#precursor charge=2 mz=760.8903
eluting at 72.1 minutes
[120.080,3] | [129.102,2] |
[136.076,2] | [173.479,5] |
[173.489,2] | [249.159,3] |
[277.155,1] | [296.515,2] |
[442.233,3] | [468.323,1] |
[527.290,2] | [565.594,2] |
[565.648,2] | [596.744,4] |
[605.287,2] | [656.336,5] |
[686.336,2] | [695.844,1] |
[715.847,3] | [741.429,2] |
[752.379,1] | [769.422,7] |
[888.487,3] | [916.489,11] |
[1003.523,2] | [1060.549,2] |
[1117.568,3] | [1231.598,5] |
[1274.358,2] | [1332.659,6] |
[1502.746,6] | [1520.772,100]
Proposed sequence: RLEQELFSGGNTGI (firm)
Mods: none | Precursor mass error: +2.0 ppm | Share of listed intensity explained: 78% | Order taken from the database: R1-Q4, G13-I14
Fragment matches:
[120.080,3] imm. F | [129.102,2] n/a |
[136.076,2] n/a | [173.479,5] n/a |
[173.489,2] n/a | [249.159,3] n/a |
[277.155,1] n/a | [296.515,2] n/a |
[442.233,3] n/a | [468.323,1] n/a |
[527.290,2] b4 | [565.594,2] n/a |
[565.648,2] n/a | [596.744,4] n/a |
[605.287,2] y7 | [656.336,5] b5 |
[686.336,2] b13-H2O^2+ | [695.844,1] n/a |
[715.847,3] n/a | [741.429,2] a6 |
[752.379,1] prec-NH3^2+ | [769.422,7] b6 |
[888.487,3] n/a | [916.489,11] b7 |
[1003.523,2] b8 | [1060.549,2] b9 |
[1117.568,3] b10 | [1231.598,5] b11 |
[1274.358,2] n/a | [1332.659,6] b12 |
[1502.746,6] n/a | [1520.772,100] prec

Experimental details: Origin (species): Homo sapiens. The sample: run type: fraction series; strain: SK-N-MC expressing HLA-A*02:01; material: cells; health: Ewing sarcoma; treatment: untreated; extract: HLA class I peptides (bb7.2 immunoprecipitation); fraction: 3. Sample preparation did not include digestion with a protease. Note that the instrument was Orbitrap Fusion.